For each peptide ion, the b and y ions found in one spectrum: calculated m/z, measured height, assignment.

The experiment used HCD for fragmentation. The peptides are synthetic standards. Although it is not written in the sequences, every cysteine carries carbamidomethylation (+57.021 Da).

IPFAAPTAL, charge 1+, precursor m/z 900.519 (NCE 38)
132.102   6% y1+
203.139   16% y2+
211.144   67% b2+
304.187   19% y3+
358.213   52% b3+
401.239   100% y4+
429.250   85% b4+
500.287   20% b5+
597.340   1% b6+
698.387   1% b7+
787.435   3% y8+

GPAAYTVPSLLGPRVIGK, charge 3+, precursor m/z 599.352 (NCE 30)
147.113   12% y1+
155.081   40% b2+
159.113   3% y3++
204.134   7% y2+
226.119   49% b3+
297.156   29% b4+
317.218   2% y3+
420.277   2% y8++
460.219   11% b5+
476.819   2% y9++
568.861   100% y11++
618.395   22% y12++
660.335   5% b7+
668.919   35% y13++
669.441   26% y6+
726.462   16% y7+
750.451   44% y14++
757.388   3% b8+
785.969   32% y15++
821.488   16% y16++
839.546   7% y8+
844.420   3% b9+
1136.715   28% y11+

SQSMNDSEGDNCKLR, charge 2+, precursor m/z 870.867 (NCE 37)
175.119   42% y1+
216.098   99% b2+
288.203   24% y2+
303.130   56% b3+
416.298   10% y3+
539.751   9% y9++
576.329   17% y4+
597.264   7% y10++
690.372   82% y5+
805.398   10% y6+
862.420   95% y7+
991.463   36% y8+
1078.495   100% y9+
1193.521   50% y10+
1307.564   58% y11+
1438.605   9% y12+
1525.637   26% y13+

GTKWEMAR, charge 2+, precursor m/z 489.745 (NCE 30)
159.076   4% b2+
175.119   10% y1+
246.156   3% y2+
287.171   2% b3+
377.197   12% y3+
410.710   23% y6++
461.234   4% y7++
473.251   5% b4+
506.239   38% y4+
602.293   1% b5+
692.318   100% y5+
804.371   1% b7+
820.413   12% y6+

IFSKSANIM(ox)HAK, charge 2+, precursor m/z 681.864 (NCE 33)
147.113   10% y1+
218.150   22% y2+
261.160   47% b2+
348.192   18% b3+
355.209   34% y3+
444.224   3% y8++
476.287   18% b4+
502.244   18% y4+
504.763   2% b9++
508.271   29% y9++
551.787   86% y10++
563.319   15% b5+
573.292   15% b10++
608.811   13% b11++
615.328   9% y5+
625.322   61% y11++
634.356   5% b6+
729.371   21% y6+
748.399   9% b7+
800.408   36% y7+
861.483   8% b8+
887.440   100% y8+
1008.518   10% b9+
1015.535   17% y9+
1102.567   56% y10+
1145.577   4% b10+
1249.636   3% y11+

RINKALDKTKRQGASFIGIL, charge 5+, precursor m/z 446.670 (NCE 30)
132.102   89% y1+
245.186   4% y2+
270.192   2% b2+
292.187   4% b5++
348.729   2% b6++
384.235   3% b3+
406.243   4% b7++
470.290   13% b8++
512.330   4% b4+
520.814   7% b9++
527.650   2% b14+++
531.309   3% y10++
556.660   23% b15+++
583.367   4% b5+
605.683   100% b16+++
643.378   6% b17+++
662.385   62% b18+++
696.452   3% b6+
811.478   11% b7+
834.487   5% b15++
908.021   12% b16++

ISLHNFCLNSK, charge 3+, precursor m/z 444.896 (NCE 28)
147.113   4% y1+
201.123   7% b2+
226.137   1% b4++
234.145   8% y2+
283.158   1% b5++
311.155   1% y5++
314.207   1% b3+
348.188   8% y3+
356.692   1% b6++
384.689   1% y6++
436.708   1% b7++
441.711   1% y7++
451.266   1% b4+
461.272   8% y4+
510.240   69% y8++
550.271   1% b9++
565.309   1% b5+
566.782   18% y9++
593.787   1% b10++
610.298   100% y10++
621.302   10% y5+
712.378   1% b6+
768.371   10% y6+
872.408   3% b7+
882.414   24% y7+
1019.473   5% y8+

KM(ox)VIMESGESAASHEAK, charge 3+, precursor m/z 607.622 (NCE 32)
147.113   18% y1+
218.150   23% y2+
242.629   3% y4++
286.145   5% y5++
321.664   12% y6++
347.193   4% y3+
357.182   21% y7++
374.690   4% b6++
375.206   10% b3+
400.698   40% y8++
418.206   4% b7++
465.220   4% y9++
484.251   24% y4+
488.290   39% b4+
493.731   13% y10++
537.247   19% y11++
554.754   4% b10++
571.283   53% y5+
619.331   43% b5+
642.321   74% y6+
667.288   10% y13++
713.358   61% y7+
723.830   5% y14++
748.373   30% b6+
773.364   10% y15++
800.390   100% y8+
802.358   11% b15++
835.405   12% b7+
846.882   9% y16++
892.427   35% b8+
929.432   17% y9+
986.454   23% y10+
1021.469   23% b9+
1073.486   24% y11+
1108.501   4% b10+
1202.528   9% y12+
1333.569   5% y13+

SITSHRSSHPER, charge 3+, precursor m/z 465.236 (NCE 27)
175.119   3% y1+
201.123   9% b2+
302.171   1% b3+
401.214   7% y3+
428.717   1% b8++
434.723   1% y7++
497.247   3% b9++
503.252   7% y8++
538.273   1% y4+
546.768   16% y9++
597.292   100% y10++
653.834   1% y11++

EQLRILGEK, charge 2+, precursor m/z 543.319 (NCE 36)
147.113   100% y1+
258.108   22% b2+
276.155   15% y2+
333.177   61% y3+
414.769   1% y7++
446.261   22% y4+
478.798   18% y8++
527.294   42% b4+
559.345   13% y5+
640.378   25% b5+
715.446   20% y6+
753.462   35% b6+
810.483   70% b7+
828.530   53% y7+
939.526   92% b8+

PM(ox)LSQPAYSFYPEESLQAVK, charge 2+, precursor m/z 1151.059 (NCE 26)
245.095   49% b2+
358.180   33% b3+
573.270   100% b5+
864.928   8% y15++
904.423   32% b8+
1000.531   79% y9+
1102.533   8% y19++
1163.594   13% y10+
1301.587   40% b11+
1310.663   13% y11+
1397.695   40% y12+
1560.758   10% y13+
1728.848   39% y15+

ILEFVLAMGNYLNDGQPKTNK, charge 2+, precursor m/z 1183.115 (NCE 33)
147.113   15% y1+
227.175   42% b2+
356.218   56% b3+
362.203   23% y3+
503.286   37% b4+
587.351   100% y5+
602.355   42% b5+
772.431   52% y7+
1001.501   27% y9+
1448.713   52% y13+
1579.753   35% y14+
1650.790   28% y15+
1763.875   22% y16+

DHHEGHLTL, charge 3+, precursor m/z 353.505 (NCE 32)
132.102   100% y1+
233.150   40% y2+
253.093   30% b2+
357.141   83% b6++
390.152   17% b3+
413.683   8% b7++
519.195   17% b4+
576.216   38% b5+
713.275   50% b6+